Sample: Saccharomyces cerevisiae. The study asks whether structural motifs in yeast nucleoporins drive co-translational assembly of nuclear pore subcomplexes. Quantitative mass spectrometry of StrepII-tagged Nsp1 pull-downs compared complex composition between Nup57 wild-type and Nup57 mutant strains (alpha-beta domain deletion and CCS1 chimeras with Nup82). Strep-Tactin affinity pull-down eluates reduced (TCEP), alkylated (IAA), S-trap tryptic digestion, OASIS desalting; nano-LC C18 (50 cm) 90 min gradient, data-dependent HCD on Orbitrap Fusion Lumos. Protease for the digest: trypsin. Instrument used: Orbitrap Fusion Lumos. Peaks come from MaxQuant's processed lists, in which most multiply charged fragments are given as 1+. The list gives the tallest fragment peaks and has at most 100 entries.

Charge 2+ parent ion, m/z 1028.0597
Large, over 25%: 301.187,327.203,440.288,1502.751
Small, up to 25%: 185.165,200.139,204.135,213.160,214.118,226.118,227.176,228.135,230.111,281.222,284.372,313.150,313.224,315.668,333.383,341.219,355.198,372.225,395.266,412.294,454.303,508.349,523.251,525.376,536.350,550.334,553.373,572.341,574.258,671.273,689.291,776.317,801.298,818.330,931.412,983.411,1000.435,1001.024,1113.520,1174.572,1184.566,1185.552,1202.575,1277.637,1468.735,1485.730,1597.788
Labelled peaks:
- 204.135: y2+ +GK
- 301.187: y3+ +P
- 372.225: y4+ +A
- 572.341: y6+ +SL
- 1277.637: y12+
- 1502.751: y14+ +PQ
- 213.160: b2+ +LV
- 327.203: b3+ +N
- 440.288: b4+ +L
- 553.373: b5+ +L
- 355.198: y4-NH3+
- 1485.730: y14-NH3+
- 536.350: b5-NH3+
- 185.165: a2+
- 412.294: a4+
- 525.376: a5+
- 200.139: internal NL-CO
- 214.118: internal VN
- 226.118: internal PQ
- 227.176: internal LL
- 228.135: internal NL
- 313.150: internal PQS
- 341.219: internal NLL
- 689.291: internal PQSFND
Peptide matches:
1) LVNLLPQSFNDELSLAPGK 0.99
Mods: none | Elemental formula: C93H151N23O29 | Mass error: +0.0 ppm | Share of listed intensity explained: 72% | Precursor neutral mass: 2054.105 Da | Residues the ladder does not order: L1-V2, P6-Q7, S8-L13, S14-L15, G18-K19